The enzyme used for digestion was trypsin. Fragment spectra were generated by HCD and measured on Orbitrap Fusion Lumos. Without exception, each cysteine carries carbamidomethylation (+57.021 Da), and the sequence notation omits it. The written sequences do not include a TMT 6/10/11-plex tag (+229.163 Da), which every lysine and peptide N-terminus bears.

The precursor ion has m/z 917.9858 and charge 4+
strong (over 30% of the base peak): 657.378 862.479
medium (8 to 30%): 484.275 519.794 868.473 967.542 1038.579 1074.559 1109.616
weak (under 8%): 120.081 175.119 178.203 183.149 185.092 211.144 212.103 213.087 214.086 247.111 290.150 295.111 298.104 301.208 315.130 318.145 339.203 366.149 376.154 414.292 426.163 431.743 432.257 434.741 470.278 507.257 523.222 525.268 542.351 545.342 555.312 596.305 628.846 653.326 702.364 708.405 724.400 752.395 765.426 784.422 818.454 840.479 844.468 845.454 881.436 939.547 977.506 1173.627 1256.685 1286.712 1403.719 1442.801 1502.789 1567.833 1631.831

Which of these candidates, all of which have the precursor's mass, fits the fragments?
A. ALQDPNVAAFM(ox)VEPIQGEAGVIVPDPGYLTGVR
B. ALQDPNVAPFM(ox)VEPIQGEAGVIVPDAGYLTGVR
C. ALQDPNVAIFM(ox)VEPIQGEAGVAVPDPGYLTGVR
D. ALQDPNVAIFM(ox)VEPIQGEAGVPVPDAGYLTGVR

Which one? A, ALQDPNVAAFM(ox)VEPIQGEAGVIVPDPGYLTGVR. Count the b and y ions that match: 24 for A, 12 for B, 17 for C and 12 for D.

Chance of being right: 99%
Annotated peaks: 862.479 is y8 | 657.378 is b4 | 868.473 is b6 | 1074.559 is y10 | 1109.616 is b9 | 1038.579 is b8 | 967.542 is b7 | 1173.627 is y11 | 1286.712 is y12 | 542.351 is b3 | 339.203 is internal-PIQ | 1256.685 is b10 | 212.103 is internal-PN | 939.547 is a7 | 525.268 is internal-PIQGE | 183.149 is internal-PI-CO | 1631.831 is b13 | 431.743 is y8++ | 845.454 is y8-NH3 | 765.426 is y7 | 120.081 is imm(F) | 315.130 is internal-QGE | 295.111 is internal-FM(ox) | 318.145 is internal-PGY | 414.292 is b2 | 545.342 is y5 | 213.087 is internal-DP | 977.506 is y9 | 376.154 is internal-M(ox)VE | 1403.719 is b11 | 366.149 is internal-AFM(ox) | 175.119 is y1 | 840.479 is a6 | 596.305 is internal-PIQGEA | 1442.801 is y14 | 844.468 is y8-H2O | 211.144 is internal-PI | 1502.789 is b12 | 301.208 is b1 | 523.222 is internal-FM(ox)VE | 708.405 is y6 | 1567.833 is b13-CH4SO | 247.111 is internal-M(ox)V | 185.092 is internal-DP-CO | 432.257 is y4 | 290.150 is internal-AAF